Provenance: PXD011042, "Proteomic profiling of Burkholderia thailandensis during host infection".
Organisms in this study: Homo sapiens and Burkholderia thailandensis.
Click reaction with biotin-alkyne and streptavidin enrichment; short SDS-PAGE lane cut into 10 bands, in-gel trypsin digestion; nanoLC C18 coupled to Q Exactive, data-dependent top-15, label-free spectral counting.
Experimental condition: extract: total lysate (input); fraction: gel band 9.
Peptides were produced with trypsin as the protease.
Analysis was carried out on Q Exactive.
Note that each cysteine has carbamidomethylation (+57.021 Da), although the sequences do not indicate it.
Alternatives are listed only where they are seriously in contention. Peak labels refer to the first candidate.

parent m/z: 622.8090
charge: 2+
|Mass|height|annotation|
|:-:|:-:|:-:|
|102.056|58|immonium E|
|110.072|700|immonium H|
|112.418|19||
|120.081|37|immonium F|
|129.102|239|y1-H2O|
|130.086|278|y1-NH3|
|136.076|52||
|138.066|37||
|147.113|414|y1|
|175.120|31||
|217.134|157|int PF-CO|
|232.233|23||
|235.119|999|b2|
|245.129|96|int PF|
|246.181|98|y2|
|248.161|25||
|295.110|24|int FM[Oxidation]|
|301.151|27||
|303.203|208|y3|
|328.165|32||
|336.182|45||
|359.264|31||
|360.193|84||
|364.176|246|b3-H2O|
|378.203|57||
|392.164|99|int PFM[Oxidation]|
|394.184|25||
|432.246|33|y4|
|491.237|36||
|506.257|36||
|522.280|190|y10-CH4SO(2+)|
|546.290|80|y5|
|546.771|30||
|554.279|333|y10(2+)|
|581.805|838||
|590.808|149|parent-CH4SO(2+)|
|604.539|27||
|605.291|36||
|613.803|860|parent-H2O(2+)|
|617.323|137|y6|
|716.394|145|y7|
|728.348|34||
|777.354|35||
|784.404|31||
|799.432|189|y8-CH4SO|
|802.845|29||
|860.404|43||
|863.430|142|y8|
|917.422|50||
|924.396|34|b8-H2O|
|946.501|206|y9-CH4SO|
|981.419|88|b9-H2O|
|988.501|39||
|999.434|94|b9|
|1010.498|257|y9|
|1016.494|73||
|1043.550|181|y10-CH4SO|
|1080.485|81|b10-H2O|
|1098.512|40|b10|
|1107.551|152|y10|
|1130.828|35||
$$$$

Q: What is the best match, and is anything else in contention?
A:
1. HPFM[Oxidation]VANEGVK, very high, 99%

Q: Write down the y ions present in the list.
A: y1, y2, y3, y4, y5, y6, y7, y8, y9 and y10.

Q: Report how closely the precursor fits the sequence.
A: The calculated m/z is 622.8082, so the error is +1.2 ppm.